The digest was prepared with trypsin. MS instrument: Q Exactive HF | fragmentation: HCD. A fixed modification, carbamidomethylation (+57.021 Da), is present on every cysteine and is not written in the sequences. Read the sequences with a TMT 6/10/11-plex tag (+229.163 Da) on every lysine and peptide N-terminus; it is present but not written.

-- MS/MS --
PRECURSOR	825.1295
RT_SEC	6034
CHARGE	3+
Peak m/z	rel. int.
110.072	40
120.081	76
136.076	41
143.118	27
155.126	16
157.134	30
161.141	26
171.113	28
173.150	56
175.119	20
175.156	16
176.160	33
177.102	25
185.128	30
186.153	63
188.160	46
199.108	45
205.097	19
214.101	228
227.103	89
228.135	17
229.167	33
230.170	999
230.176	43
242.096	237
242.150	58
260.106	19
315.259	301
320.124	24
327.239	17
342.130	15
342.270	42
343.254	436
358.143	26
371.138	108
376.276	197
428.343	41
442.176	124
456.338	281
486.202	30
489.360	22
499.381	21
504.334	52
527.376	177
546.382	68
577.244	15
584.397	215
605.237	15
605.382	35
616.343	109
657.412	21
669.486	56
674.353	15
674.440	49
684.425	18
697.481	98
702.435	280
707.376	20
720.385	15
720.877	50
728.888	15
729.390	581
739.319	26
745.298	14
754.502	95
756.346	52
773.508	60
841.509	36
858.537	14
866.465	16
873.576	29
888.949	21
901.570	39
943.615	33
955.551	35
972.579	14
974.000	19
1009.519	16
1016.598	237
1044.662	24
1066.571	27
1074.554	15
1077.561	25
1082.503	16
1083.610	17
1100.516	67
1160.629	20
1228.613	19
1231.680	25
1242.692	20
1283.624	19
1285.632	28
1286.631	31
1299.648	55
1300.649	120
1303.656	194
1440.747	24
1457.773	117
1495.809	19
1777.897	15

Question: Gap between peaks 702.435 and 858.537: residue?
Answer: Difference 156.102, in line with arginine (R) (residue mass 156.101).

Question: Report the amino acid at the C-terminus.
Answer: Lysine (K).

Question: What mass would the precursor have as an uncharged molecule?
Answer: 2472.367 Da, obtained as 3 × (m/z − 1.00728).

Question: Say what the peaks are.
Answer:
376.276: y1 +K
504.334: y2 +Q
605.382: y3 +T
702.435: y4 +P
858.537: y5 +R
972.579: y6 +N
1231.680: y8 +MQ
616.343: y8++
1457.773: y10 +PE
729.390: y10++
888.949: y13++ +GFD
974.000: y15++ +GL
1009.519: y16++ +A
343.254: b1 +I
456.338: b2 +L
527.376: b3 +A
584.397: b4 +G
697.481: b5 +L
754.502: b6 +G
901.570: b7 +F
1016.598: b8 +D
1242.692: b10 +PE
684.425: y4-H2O
841.509: y5-NH3
955.551: y6-NH3
1083.610: y7-NH3
1440.747: y10-NH3
720.385: y10-H2O++
720.877: y10-NH3++
315.259: a1
428.343: a2
499.381: a3
669.486: a5
873.576: a7
143.118: int. GL-CO
157.134: int. LA-CO
171.113: int. GL
177.102: int. GF-CO
185.128: int. LA
199.108: int. PT
205.097: int. GF
227.103: int. PE
228.135: int. GLG
242.150: int. LAG
260.106: int. MQ
320.124: int. GFD
342.130: int. DPE
358.143: int. PEM
486.202: int. PEMQ
756.346: int. PEMQNR
120.081: imm. F
230.170: intact tag

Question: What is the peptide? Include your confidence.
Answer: ILAGLGFDPEMQNRPTQK, 99%

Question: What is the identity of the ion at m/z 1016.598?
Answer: m/z 1016.598 is b8: the first 8 residues (ILAGLGFD), charge 1+.

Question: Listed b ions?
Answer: b1, b2, b3, b4, b5, b6, b7, b8 and b10.